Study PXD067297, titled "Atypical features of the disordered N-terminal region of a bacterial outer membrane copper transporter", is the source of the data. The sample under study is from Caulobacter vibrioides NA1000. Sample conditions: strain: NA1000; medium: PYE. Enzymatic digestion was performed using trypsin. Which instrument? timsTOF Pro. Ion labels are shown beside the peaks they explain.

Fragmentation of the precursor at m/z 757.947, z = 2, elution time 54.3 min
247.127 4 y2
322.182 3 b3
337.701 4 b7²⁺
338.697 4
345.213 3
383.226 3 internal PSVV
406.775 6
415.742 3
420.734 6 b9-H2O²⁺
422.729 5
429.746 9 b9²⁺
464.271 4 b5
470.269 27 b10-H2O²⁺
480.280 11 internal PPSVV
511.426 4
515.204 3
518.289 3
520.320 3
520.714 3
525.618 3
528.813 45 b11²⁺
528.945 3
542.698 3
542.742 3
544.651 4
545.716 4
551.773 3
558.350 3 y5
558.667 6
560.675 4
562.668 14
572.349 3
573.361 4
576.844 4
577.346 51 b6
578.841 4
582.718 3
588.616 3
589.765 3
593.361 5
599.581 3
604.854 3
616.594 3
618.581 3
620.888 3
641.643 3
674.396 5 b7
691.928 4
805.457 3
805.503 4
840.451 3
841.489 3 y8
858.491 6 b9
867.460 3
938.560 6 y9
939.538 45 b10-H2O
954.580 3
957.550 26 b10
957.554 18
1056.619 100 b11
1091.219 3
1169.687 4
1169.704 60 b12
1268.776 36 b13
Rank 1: ALHAALPPSVVLVLD
Confidence: almost certain
Not ruled out: -
Chemical formula: C71H119N17O19
Matched intensity: 73%
Cleavages seen: 9 of 14
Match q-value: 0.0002
Protein's organism: Caulobacter vibrioides
Measured neutral mass: 1513.879 Da